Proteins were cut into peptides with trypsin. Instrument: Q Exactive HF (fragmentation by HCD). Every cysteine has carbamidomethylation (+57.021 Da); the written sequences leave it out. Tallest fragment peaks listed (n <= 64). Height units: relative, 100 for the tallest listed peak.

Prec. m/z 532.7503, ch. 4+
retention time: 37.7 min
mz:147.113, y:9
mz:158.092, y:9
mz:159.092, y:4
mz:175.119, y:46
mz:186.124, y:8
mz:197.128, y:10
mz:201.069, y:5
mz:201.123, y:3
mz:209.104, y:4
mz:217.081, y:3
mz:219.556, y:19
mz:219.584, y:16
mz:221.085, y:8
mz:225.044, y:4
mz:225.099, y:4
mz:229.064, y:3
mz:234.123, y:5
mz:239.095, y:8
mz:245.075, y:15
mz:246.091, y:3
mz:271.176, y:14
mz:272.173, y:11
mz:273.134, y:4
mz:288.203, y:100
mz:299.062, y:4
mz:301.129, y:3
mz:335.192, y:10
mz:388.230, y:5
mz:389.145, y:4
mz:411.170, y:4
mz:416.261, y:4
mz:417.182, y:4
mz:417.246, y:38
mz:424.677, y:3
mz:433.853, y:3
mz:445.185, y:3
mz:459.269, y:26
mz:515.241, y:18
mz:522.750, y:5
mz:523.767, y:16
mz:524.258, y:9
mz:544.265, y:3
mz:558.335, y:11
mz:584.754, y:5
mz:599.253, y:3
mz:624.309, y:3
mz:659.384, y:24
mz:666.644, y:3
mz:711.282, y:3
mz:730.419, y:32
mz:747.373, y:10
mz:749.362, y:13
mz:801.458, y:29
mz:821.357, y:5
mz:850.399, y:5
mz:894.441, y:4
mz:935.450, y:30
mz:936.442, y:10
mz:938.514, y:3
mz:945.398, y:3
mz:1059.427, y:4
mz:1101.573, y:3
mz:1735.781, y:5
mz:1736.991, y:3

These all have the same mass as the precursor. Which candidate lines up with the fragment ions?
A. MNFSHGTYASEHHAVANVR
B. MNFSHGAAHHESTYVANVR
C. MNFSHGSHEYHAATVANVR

Result: C, MNFSHGSHEYHAATVANVR.

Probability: 99%
Assignments:
175.119 y1+
388.230 y3+
459.269 y4+
558.335 y5+
659.384 y6+
730.419 y7+
801.458 y8+
938.514 y9+
1101.573 y10+
246.091 b2+
158.092 y1-NH3+
747.373 y14-H2O++
229.064 b2-NH3+